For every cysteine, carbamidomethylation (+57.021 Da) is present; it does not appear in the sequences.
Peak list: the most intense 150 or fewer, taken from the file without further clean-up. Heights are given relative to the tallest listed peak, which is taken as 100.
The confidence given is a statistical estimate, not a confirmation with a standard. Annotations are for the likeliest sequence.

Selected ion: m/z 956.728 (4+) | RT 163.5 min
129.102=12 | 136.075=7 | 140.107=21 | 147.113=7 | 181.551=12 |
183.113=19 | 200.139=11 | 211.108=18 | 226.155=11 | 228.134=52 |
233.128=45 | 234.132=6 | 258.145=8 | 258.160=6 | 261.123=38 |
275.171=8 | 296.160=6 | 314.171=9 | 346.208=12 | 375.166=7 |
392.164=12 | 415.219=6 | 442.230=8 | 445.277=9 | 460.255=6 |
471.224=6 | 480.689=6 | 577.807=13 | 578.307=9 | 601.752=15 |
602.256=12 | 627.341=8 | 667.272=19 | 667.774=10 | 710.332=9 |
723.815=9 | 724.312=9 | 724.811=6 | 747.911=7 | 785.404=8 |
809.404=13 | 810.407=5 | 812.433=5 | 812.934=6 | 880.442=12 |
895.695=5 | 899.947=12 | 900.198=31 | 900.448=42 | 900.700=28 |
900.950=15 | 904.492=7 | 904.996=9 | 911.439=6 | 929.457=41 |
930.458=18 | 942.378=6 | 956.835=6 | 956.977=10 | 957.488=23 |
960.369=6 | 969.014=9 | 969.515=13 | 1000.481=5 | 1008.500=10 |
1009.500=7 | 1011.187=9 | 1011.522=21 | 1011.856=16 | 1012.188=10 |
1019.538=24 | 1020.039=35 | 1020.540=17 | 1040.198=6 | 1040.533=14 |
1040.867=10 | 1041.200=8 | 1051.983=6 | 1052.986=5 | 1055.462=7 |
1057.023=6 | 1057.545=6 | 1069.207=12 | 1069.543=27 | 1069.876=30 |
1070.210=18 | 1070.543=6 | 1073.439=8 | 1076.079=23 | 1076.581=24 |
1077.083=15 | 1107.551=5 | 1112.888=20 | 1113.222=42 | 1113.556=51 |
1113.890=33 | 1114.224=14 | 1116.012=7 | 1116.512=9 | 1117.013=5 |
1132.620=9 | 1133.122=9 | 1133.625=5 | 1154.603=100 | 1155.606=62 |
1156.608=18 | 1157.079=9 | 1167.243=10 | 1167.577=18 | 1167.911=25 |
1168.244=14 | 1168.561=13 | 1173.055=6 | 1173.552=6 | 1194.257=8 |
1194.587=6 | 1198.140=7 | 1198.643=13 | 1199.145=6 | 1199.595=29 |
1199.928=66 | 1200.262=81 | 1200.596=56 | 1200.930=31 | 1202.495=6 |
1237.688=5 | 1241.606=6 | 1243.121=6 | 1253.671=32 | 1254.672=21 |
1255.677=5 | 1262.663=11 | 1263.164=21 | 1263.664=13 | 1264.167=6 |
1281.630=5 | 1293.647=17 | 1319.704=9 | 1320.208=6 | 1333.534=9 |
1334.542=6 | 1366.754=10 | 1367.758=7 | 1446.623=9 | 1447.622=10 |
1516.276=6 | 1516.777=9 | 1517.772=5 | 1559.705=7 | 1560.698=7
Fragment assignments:
y1 +K	147.113
y2 +Q	275.171
y3 +A	346.208
y4 +V	445.277
y8	929.457
y9 +K	1057.545
y10 +P	1154.603
y10++	577.807
y11 +V	1253.671
y11++	627.341
y12 +I	1366.754
y13++ +Q	747.911
y14++ +E	812.433
y15++ +K[Propionyl]	904.492
y16++ +E	969.014
y17++ +T	1019.538
y18++ +L	1076.079
y19++ +I	1132.620
y20++ +M	1198.140
y21++ +E	1262.663
y25++	1516.276
y25+++	1011.187
y26+++ +S	1040.198
y27+++ +S	1069.207
y28+++ +M	1112.888
y29+++ +Y	1167.243
y30+++ +P	1199.595
y30++++	899.947
b2 +IN	228.134
y1-H2O	129.102
y2-NH3	258.145
y8-H2O	911.439
y9-NH3	1040.533
b2-NH3	211.108
b4-NH3	471.224
a2	200.139
int. PK	226.155
int. PY-CO	233.128
int. PY	261.123
int. EK[Propionyl]-H2O	296.160
int. EK[Propionyl]	314.171
int. NPY	375.166
int. PYM	392.164
int. TEK[Propionyl]	415.219
int. K[Propionyl]EQ	442.230
int. PKPEEE	710.332
immonium Y	136.075
int. PY-CO isotope	234.132
y10++ isotope	578.307
y14++ isotope	812.934
y30++++ isotope	900.198
y30++++ 2nd isotope	900.448
y30++++ 3rd isotope	900.700
y15++ isotope	904.996
y8 isotope	930.458
y16++ isotope	969.515
y25+++ isotope	1011.522
y25+++ 2nd isotope	1011.856
y25+++ 3rd isotope	1012.188
y17++ isotope	1020.039
y17++ 2nd isotope	1020.540
y27+++ isotope	1069.543
y27+++ 2nd isotope	1069.876
y27+++ 3rd isotope	1070.210
y18++ isotope	1076.581
y18++ 2nd isotope	1077.083
y28+++ isotope	1113.222
y28+++ 2nd isotope	1113.556
y28+++ 3rd isotope	1113.890
y19++ isotope	1133.122
y19++ 2nd isotope	1133.625
y10 isotope	1155.606
y10 2nd isotope	1156.608
y29+++ isotope	1167.577
y29+++ 2nd isotope	1167.911
y29+++ 3rd isotope	1168.244
y20++ isotope	1198.643
y20++ 2nd isotope	1199.145
y30+++ isotope	1199.928
y30+++ 2nd isotope	1200.262
y30+++ 3rd isotope	1200.596
y11 isotope	1254.672
y11 2nd isotope	1255.677
y21++ isotope	1263.164
y21++ 2nd isotope	1263.664
y21++ 3rd isotope	1264.167
y12 isotope	1367.758
y25++ isotope	1516.777
Top candidate: INPYMSSPCHIEMILTEK[Propionyl]EQIVPKPEEEVAQK (confidence 90%)
Mods: propionylation on K18
Calculated monoisotopic mass: 3822.8882 Da
Taxon: Homo sapiens
Neutral mass: 3822.883 Da

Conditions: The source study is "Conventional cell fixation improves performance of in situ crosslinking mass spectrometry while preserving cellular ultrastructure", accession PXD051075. The study's record names Escherichia coli and Homo sapiens. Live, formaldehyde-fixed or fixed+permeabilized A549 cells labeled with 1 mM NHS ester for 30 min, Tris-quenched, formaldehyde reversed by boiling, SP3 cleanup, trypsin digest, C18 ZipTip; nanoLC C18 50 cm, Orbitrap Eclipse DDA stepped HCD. Sample details: strain: A549; material: cells; treatment: 4% formaldehyde fixation; dose: 1 mM labeling reagent; time: 30 min labeling; medium: Ham's F-12K with 10% FBS. Protein cleavage by trypsin. Peptides were fragmented with HCD and the spectra were recorded on Orbitrap Eclipse.